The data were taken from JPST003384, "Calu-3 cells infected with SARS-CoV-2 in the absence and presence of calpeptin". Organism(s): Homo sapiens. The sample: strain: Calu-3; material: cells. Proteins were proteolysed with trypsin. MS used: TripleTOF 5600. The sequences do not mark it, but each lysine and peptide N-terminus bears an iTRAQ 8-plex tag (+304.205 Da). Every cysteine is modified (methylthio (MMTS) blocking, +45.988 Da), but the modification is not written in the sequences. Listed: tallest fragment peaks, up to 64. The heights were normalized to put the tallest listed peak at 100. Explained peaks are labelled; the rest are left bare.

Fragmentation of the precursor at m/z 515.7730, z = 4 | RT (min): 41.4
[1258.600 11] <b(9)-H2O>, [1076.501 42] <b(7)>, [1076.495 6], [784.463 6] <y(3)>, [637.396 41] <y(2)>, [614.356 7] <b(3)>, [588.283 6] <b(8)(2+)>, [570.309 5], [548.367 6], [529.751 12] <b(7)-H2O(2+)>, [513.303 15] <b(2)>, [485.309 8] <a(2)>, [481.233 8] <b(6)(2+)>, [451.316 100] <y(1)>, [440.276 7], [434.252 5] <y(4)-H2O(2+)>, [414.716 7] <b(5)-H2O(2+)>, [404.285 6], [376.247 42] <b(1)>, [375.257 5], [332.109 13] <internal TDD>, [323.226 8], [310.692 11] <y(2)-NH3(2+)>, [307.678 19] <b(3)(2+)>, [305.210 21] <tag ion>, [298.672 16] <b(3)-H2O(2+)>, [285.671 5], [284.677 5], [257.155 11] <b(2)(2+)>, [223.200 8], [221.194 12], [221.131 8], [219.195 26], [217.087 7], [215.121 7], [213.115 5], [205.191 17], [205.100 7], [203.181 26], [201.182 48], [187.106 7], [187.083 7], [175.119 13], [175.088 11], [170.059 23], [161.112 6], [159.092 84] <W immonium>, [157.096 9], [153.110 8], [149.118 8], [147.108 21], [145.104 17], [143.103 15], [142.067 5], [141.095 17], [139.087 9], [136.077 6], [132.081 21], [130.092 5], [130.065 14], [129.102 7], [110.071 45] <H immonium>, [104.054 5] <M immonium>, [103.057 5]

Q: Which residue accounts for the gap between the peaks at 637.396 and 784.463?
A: Gap: 147.067 | Match: phenylalanine (F) | Residue mass: 147.068

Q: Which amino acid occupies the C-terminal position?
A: It is lysine (K).

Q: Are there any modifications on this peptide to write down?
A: No.

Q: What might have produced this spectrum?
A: AHTMTDDVTFWK
Confidence: firm

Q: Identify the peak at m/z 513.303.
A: Peak m/z 513.303 -> b(2): the first 2 residues (AH), charge 1+.

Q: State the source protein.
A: Clathrin heavy chain 1 (CLTC, Q00610), residues 101 to 112.

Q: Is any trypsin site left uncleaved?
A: Count: 0.

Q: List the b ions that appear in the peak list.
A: b1, b2, b3, b6, b7 and b8.